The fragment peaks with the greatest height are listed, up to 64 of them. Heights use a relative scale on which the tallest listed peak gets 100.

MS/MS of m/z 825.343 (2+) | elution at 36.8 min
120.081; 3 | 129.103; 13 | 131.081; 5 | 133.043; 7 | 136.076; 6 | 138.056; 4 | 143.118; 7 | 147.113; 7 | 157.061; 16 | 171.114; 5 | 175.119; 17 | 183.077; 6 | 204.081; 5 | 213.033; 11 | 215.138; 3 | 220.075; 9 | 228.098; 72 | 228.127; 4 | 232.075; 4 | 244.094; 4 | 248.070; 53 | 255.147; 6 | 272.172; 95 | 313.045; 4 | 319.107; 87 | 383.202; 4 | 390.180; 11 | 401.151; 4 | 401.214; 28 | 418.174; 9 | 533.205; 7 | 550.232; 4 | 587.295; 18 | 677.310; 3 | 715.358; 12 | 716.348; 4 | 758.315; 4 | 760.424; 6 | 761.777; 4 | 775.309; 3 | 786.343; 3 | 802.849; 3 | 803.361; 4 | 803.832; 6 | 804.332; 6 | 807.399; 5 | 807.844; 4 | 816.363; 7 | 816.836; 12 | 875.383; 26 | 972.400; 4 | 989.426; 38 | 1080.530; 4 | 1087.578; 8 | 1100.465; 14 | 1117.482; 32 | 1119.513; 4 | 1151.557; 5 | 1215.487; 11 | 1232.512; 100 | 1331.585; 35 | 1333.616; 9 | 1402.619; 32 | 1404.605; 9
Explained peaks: {"y(9)": 1232.512, "y(2)": 272.172, "b(3)": 319.107, "b(2)": 248.070, "y(7)": 989.426, "y(10)": 1331.585, "y(8)": 1117.482, "y(11)": 1402.619, "y(3)": 401.214, "y(6)": 875.383, "y(4)": 587.295, "y(1)": 175.119, "y(8)-NH3": 1100.465, "y(5)": 715.358, "parent-NH3(2+)": 816.836, "a(4)": 390.180, "y(9)-NH3": 1215.487, "b(4)": 418.174, "a(2)": 220.075, "imm. C(cam)": 133.043, "AV-CO internal": 143.118, "b(5)": 533.205, "y(2)-NH3": 255.147, "C[Carbamidomethyl]A-CO internal": 204.081, "AV internal": 171.114, "y(7)-NH3": 972.400, "C[Carbamidomethyl]A internal": 232.075, "DQ internal": 244.094, "y(3)-H2O": 383.202, "b(7)": 775.309}
Best hit: SC[Carbamidomethyl]AVDQNC[Carbamidomethyl]QWEPR, 99%
Formula: C66H100N22O24S2; Monoisotopic mass: 1648.6722 Da; Bonds covered: 11 of 12; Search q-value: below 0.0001; Species: Dicentrarchus labrax; Measured neutral mass: 1648.671 Da

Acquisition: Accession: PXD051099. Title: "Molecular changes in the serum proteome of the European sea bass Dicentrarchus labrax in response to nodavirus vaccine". The sample analysed here came from Dicentrarchus labrax. Sample details: material: blood serum. Proteins were cut into peptides with trypsin. Data acquired on Orbitrap Exploris 480.